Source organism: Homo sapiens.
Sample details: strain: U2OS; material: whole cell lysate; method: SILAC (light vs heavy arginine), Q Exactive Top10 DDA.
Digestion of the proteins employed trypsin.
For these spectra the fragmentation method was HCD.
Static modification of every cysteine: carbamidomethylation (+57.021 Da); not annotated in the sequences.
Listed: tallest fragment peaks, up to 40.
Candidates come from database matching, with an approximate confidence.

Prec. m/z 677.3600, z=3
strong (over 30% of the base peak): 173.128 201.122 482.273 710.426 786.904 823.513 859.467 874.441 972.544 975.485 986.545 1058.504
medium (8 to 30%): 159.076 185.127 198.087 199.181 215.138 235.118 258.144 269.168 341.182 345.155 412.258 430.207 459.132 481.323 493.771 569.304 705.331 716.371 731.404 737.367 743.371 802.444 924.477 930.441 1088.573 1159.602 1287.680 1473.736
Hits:
1. SLTGVVN[+0.9840]AQALTSAFSPHTK: more likely than not
2. SLTGVVNAQ[+0.9840]ALTSAFSPHTK: less likely
The doubt is over which residue is modified.
Protein match: D-3-phosphoglycerate dehydrogenase (PHGDH, O43175)
Precursor neutral mass: 2029.058 Da
Identified fragments (best match):
159.076 → TG internal
173.128 → a2
185.127 → AL internal
201.122 → b2
215.138 → LT internal
235.118 → PH internal
258.144 → TGV internal
341.182 → b4-H2O
482.273 → y4
569.304 → y5
716.371 → y6
737.367 → y14^2
786.904 → y15^2
874.441 → y8
924.477 → b10-H2O
975.485 → y9
1088.573 → y10
1159.602 → y11
1287.680 → y12
1473.736 → y14